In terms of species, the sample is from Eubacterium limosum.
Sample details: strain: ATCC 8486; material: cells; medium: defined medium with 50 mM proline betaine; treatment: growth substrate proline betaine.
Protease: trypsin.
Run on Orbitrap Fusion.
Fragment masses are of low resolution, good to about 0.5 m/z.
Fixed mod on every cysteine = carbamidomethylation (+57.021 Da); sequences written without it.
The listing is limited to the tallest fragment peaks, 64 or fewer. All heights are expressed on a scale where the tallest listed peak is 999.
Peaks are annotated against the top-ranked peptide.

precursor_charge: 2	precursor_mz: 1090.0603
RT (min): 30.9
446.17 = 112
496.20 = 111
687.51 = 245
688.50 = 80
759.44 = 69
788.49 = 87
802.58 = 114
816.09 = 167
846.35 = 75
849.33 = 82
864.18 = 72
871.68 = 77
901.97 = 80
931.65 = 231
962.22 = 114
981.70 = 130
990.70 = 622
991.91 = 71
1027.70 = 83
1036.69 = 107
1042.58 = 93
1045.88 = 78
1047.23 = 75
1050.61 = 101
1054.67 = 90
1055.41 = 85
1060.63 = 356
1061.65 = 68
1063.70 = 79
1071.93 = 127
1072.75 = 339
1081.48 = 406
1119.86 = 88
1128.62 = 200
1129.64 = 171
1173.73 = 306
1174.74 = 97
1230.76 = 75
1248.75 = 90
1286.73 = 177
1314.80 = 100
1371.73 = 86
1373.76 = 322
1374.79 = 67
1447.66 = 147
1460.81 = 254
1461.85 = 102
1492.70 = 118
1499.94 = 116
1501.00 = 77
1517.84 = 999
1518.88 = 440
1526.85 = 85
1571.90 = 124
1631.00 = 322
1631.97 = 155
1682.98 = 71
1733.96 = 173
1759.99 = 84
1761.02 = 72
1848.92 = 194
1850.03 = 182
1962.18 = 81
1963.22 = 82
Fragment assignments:
- y4, 446.17
- y6 +KI, 687.51
- y7 +D, 802.58
- y8 +E, 931.65
- y9 +E, 1060.63
- y10 +L, 1173.73
- y11 +L, 1286.73
- y12 +S, 1373.76
- y13 +S, 1460.81
- y14 +G, 1517.84
- y14++, 759.44
- y15 +I, 1631.00
- y15++, 816.09
- y16 +E, 1759.99
- y17++ +Y, 962.22
- y18++ +G, 990.70
- y19++ +Q, 1054.67
- b12, 1248.75
- b14 +ED, 1492.70
- b16 +KI, 1733.96
- b17 +D, 1848.92
- y9-H2O, 1042.58
- y16-H2O++, 871.68
- b8-H2O, 788.49
- b12-H2O, 1230.76
- b18++ or y18-H2O++, 981.70
- prec-H2O++, 1081.48
- y6 13C, 688.50
- y9 13C, 1061.65
- y10 13C, 1174.74
- y12 13C, 1374.79
- y13 13C, 1461.85
- y14 13C, 1518.88
- y15 13C, 1631.97
- y16 13C, 1761.02
- b17 13C, 1850.03
Candidate: AQGYEIGSSLLEEDKIDLAK
ID confidence: 99%
Lower-ranked matches: -
Molecular formula: C95H155N23O35 | Monoisotopic mass: 2178.1056 Da | Precursor mass error: +0.2 ppm | Cleavages seen: 16 of 19 | From protein: Phosphoglycerate kinase (pgk, A0ABT5URA6) | Position in protein: 230-249 | Protein's organism: Eubacterium limosum | Neutral mass: 2178.106 Da